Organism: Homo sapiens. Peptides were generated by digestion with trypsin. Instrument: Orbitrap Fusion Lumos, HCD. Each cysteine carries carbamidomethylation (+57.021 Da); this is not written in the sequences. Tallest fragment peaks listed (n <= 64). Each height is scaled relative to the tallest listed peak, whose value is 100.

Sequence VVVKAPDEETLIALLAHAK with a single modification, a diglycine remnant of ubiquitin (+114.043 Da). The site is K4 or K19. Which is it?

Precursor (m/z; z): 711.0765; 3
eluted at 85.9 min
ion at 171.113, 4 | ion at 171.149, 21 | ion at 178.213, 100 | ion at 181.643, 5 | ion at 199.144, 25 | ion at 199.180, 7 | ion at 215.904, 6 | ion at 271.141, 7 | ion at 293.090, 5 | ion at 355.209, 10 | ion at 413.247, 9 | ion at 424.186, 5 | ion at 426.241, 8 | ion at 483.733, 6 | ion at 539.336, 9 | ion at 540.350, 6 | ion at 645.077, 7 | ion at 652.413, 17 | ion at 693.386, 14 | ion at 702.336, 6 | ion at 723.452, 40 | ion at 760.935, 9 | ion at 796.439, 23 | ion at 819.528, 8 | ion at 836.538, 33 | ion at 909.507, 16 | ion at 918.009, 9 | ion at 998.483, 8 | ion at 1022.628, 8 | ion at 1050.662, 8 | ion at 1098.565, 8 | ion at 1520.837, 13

K4 is the site: VVVK(gg)APDEETLIALLAHAK. For y7+ at 723.452, y15++ at 796.439 and y8+ at 836.538, K4 gives a match and placement on K19 gives none.

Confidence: 99%
Interpreted peaks: [(723.452, "y7+"), (836.538, "y8+"), (199.144, "b2+"), (796.439, "y15++"), (171.149, "a2+"), (652.413, "y6+"), (1520.837, "y14+"), (355.209, "y3+"), (539.336, "y5+"), (1050.662, "y10+"), (426.241, "y4+"), (540.350, "b4+")]